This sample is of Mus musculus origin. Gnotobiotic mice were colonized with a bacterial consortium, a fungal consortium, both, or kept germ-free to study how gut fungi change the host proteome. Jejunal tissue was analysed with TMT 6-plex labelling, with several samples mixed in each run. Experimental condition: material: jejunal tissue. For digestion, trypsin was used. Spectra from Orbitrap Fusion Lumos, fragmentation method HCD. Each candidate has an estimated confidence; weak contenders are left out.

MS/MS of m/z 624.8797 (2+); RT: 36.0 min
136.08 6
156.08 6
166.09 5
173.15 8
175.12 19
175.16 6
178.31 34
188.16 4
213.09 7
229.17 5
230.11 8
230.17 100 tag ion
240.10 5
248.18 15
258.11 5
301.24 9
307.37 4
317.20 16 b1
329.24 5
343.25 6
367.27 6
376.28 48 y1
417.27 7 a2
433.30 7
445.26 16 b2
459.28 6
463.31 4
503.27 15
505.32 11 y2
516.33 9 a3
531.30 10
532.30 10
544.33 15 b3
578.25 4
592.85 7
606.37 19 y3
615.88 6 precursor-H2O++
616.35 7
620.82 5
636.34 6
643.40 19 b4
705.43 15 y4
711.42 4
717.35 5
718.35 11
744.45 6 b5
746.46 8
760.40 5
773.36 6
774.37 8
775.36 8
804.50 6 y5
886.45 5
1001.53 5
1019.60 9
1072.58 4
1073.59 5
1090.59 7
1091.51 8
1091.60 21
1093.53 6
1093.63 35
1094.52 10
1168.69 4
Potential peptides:
#1 [TMT6plex]-SQVVTEK[TMT6plex], very strong
Molecular formula: C49[13C]8H99N11[15N]2O17
Precursor mass error: -3.4 ppm
Share of listed intensity explained: 41%
Bonds covered: 6 of 6
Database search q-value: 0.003
From protein: Protein transport protein Sec31A (Sec31a, Q3UPL0)
Protein positions: 429-435
Species: Mus musculus
Precursor neutral mass: 1247.745 Da
Specificity: one end was not made by the enzyme
Order not fixed by the main ion series: none